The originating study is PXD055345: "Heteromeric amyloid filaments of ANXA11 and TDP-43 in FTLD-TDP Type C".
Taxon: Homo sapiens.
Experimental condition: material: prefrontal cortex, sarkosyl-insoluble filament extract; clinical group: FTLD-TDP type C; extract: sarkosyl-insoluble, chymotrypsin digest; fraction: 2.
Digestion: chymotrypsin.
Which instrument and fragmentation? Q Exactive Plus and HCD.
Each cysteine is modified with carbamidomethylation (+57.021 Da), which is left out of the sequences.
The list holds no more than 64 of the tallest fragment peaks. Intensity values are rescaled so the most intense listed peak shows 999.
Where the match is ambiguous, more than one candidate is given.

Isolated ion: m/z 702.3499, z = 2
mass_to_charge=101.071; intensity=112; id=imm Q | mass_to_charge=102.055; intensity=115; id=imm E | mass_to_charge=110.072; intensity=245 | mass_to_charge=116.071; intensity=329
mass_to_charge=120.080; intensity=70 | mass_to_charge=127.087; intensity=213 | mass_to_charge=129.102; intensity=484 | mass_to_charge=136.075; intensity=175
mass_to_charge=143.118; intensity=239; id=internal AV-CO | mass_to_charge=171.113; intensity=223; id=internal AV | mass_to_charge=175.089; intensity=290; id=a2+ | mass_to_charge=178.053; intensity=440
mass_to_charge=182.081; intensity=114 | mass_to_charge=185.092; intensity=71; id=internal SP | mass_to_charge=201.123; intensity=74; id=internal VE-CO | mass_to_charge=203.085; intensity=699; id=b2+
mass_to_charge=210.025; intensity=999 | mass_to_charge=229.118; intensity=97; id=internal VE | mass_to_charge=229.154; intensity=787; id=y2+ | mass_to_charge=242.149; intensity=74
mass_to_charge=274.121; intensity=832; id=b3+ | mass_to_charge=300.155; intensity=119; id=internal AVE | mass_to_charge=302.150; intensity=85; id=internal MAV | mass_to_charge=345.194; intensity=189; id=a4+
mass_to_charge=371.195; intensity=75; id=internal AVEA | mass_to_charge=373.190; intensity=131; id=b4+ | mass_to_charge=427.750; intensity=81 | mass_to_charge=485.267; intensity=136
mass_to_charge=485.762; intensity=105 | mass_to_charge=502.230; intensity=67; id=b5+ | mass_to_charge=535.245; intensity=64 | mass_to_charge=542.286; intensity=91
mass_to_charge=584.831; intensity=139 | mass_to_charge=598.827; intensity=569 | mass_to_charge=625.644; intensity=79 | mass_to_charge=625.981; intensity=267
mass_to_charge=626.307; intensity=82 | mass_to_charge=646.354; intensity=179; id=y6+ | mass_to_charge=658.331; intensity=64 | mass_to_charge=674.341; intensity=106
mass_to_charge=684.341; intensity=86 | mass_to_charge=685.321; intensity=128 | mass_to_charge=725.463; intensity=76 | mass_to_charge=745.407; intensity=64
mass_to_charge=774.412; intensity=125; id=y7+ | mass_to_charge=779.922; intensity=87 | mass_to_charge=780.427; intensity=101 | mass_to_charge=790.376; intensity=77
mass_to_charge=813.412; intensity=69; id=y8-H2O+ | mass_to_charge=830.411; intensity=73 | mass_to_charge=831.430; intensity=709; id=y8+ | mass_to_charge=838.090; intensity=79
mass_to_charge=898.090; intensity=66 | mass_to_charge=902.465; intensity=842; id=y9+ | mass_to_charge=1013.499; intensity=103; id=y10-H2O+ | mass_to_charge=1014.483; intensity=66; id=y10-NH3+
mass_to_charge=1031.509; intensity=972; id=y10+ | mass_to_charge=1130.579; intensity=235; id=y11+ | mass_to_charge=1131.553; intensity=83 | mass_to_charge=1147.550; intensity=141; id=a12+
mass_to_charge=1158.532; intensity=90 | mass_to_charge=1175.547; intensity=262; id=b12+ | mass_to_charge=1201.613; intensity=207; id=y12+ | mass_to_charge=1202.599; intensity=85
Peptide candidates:
* AMAVEAGQSRSSPL (secure, 99%)
Chemical formula: C57H98N18O21S
Calculated mass: 1402.6875 Da
Precursor mass error: -1.6 ppm
Share of listed intensity explained: 57%
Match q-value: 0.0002
Precursor neutral mass: 1402.685 Da
Order taken from the database: A1-M2, S9-S12, P13-L14